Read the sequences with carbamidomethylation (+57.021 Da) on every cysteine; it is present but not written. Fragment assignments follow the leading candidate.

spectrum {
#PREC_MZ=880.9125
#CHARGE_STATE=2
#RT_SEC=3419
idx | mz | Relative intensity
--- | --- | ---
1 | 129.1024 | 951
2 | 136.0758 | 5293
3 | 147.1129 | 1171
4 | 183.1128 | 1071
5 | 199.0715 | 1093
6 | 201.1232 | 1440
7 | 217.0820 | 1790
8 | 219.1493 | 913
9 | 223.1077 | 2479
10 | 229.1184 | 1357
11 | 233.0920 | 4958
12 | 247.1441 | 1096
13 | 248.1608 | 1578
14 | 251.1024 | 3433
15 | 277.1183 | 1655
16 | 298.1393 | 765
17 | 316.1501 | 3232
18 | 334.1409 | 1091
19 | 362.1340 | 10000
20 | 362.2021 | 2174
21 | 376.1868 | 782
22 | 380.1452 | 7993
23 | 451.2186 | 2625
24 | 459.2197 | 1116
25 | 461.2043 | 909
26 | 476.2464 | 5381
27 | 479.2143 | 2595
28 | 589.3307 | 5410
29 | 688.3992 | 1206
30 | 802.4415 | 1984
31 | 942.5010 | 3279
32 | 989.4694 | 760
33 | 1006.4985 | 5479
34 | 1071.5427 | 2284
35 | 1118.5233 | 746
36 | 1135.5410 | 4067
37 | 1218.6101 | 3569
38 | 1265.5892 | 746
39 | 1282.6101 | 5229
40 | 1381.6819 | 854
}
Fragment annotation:
- y1-18, 129.10
- imm Y, 136.08
- y1, 147.11
- internal SE-18, 199.07
- internal EV-28, 201.12
- internal SE, 217.08
- internal VF-28, 219.15
- a2, 223.11
- internal EV, 229.12
- b2-18, 233.09
- internal VF, 247.14
- y2, 248.16
- b2, 251.10
- internal FE, 277.12
- internal SEV-18, 298.14
- internal SEV, 316.15
- internal FEG, 334.14
- b3-18, 362.13
- y3, 362.20
- internal EVF, 376.19
- b3, 380.15
- a4, 451.22
- y4-17, 459.22
- b4-18, 461.20
- y4, 476.25
- b4, 479.21
- y5, 589.33
- y6, 688.40
- y7, 802.44
- y9-64, 942.50
- y9-17, 989.47
- y9, 1006.50
- y10-64, 1071.54
- y10-17, 1118.52
- y10, 1135.54
- y11-64, 1218.61
- y11-17, 1265.59
- y11, 1282.61
- y12, 1381.68
Matches:
1) YSEVFEGM(+15.99)NVLNNTK [99%]
Modified residues: oxidation on M8
Formula: C76H117N19O27S
Calculated monoisotopic mass: 1759.8087 Da
Precursor mass error: +1.0 ppm
Matched intensity: 99%
Bonds covered: 12 of 14
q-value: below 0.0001
Protein match: non-specific serine/threonine protein kinase (Esi_0174_0014, D8LGL7)
Location: 45-59
Stretches of unproven order: Y1-S2, G7-M8

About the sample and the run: The biological source of the sample is Ectocarpus siliculosus. Conditions of this sample: strain: Ec32; material: histones from isolated nuclei; extract: acid-extracted histones, SDS-PAGE gel band, protease digest. Digestion of the proteins employed trypsin. Run on Q Exactive HF-X, fragmented with HCD.